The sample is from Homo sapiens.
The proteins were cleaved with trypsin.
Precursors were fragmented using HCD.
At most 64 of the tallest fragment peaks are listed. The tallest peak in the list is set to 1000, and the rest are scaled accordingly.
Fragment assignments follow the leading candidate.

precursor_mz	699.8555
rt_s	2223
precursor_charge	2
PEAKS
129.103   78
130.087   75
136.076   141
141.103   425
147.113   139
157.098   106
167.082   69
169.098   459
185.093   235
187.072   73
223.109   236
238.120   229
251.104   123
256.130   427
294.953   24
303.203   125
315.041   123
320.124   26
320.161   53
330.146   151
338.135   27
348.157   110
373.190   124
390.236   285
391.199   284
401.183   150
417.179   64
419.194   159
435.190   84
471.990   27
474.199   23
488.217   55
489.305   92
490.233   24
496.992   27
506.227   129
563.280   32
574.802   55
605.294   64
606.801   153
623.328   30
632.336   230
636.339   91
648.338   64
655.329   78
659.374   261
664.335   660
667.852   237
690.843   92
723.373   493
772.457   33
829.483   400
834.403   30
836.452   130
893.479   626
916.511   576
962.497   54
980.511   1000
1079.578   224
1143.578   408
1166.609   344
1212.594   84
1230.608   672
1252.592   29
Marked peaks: 147.113 y1; 303.203 y3; 390.236 y4; 489.305 y5; 636.339 y6; 723.373 y7; 836.452 y8; 893.479 y9; 980.511 y10; 1143.578 y11; 1230.608 y12; 664.335 y13^2+; 169.098 b2; 256.130 b3; 419.194 b4; 506.227 b5; 1252.592 b13; 129.103 y1-18; 130.087 y1-17; 659.374 y7-64; 772.457 y8-64; 829.483 y9-64; 916.511 y10-64; 962.497 y10-18; 1079.578 y11-64; 563.280 y11-18^2+; 1166.609 y12-64; 1212.594 y12-18; 606.801 y12-18^2+; 632.336 y13-64^2+; 655.329 y13-18^2+; 238.120 b3-18; 401.183 b4-18; 488.217 b5-18; 141.103 a2; 391.199 a4; 667.852 parent-64^2+; 690.843 parent-18^2+; 157.098 int GV; 167.082 int PS-18; 185.093 int PS; 223.109 int SY-28; 251.104 int SY; 320.124 int SYS-18; 330.146 int PSY-18; 338.135 int SYS; 348.157 int PSY; 435.190 int PSYS; 605.294 int PSYSGL; 136.076 imm(Y)
Plausible peptides:
#1 APSYSGLSM[Oxidation]VSGVK: 99%
Calculated mass: 1397.6861 Da | Error: +7.4 ppm | Precursor neutral mass: 1397.696 Da